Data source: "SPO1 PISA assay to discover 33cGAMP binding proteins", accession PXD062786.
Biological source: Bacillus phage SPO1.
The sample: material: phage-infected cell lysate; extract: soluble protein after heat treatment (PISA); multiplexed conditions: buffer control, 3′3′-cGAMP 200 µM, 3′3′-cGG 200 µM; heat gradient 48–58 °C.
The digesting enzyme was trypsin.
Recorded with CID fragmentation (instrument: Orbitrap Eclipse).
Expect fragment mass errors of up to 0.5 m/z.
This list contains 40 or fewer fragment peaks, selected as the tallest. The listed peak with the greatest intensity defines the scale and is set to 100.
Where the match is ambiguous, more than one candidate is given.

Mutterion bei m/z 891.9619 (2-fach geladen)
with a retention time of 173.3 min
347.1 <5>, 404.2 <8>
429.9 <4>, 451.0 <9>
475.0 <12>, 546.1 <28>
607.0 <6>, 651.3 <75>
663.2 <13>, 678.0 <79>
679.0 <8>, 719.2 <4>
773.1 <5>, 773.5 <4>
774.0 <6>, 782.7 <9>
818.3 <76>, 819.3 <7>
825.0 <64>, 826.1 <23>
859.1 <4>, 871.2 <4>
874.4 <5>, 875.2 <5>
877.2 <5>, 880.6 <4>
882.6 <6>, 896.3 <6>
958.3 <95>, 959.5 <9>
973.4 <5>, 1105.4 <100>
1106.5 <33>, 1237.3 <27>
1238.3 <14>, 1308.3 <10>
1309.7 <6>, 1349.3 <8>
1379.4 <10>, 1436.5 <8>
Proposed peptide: [TMTpro]-VAAPDTVFPFSQAE (0.99)
Monoisotopic mass: 1781.9161 Da | Precursor mass error: -3.8 ppm | Termini: one end was not made by the enzyme | Stretches of unproven order: P4-T6, P9-S11, Q12-E14
Fragment matches: 1105.4 (b8) | 958.3 (b7) | 678.0 (y6) | 825.0 (y7) | 1106.5 (b8 13C) | 546.1 (b3) | 1237.3 (y11) | 826.1 (y7 13C) | 1238.3 (y11 13C) | 475.0 (b2) | 1308.3 (y12) | 1379.4 (y13) | 959.5 (b7 13C) | 404.2 (b1) | 679.0 (y6 13C) | 1436.5 (b11) | 882.6 (precursor-18(2+)) | 859.1 (b6)